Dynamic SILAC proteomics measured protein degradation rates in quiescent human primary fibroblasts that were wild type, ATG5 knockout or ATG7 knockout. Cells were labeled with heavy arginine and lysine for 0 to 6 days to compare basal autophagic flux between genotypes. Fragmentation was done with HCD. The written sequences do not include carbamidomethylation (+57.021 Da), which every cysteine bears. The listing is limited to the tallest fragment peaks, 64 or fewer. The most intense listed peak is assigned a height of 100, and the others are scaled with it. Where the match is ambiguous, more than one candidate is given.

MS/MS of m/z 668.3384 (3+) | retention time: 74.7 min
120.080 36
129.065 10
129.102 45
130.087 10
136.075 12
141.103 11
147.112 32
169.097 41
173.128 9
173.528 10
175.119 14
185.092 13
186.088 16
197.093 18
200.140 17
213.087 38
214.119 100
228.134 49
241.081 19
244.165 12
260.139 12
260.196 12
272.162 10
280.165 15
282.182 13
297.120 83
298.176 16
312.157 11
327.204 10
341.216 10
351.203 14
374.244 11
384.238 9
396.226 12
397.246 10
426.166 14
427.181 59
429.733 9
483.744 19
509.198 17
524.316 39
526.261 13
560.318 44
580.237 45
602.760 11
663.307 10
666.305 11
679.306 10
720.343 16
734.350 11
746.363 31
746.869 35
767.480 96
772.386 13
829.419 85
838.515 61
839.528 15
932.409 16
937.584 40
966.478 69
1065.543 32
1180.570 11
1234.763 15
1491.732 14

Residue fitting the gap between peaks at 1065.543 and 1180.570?
The residue matching the gap of 115.027 is aspartate (D), residue mass 115.027.

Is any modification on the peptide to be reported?
No modification to report.

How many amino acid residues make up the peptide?
18 residues in total.

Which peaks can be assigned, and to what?
y1 +K 147.112
y2 +L 260.196
y3 +N 374.244
y4 +W 560.318
y7 +GPD 829.419
y8 +H 966.478
y8++ 483.744
y9 +V 1065.543
y10 +D 1180.570
y13 +PDV 1491.732
y13++ 746.363
b2 +VN 214.119
b3 +L 327.204
y1-H2O 129.102
y1-NH3 130.087
b2-NH3 197.093
int PDV 312.157
int LNAP 396.226
int PDVD 427.181
int PDVDVH 663.307
y13++ M+1 746.869

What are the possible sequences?
VNLNAPDVDVHGPDWNLK 0.99

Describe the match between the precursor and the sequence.
With a calculated m/z of 668.3376, the error comes to +1.3 ppm.

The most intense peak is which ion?
The ion b2 accounts for m/z 214.119: the first 2 residues (VN), charge 1+.

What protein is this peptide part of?
Neuroblast differentiation-associated protein AHNAK (AHNAK, Q09666), residues 3456 to 3473.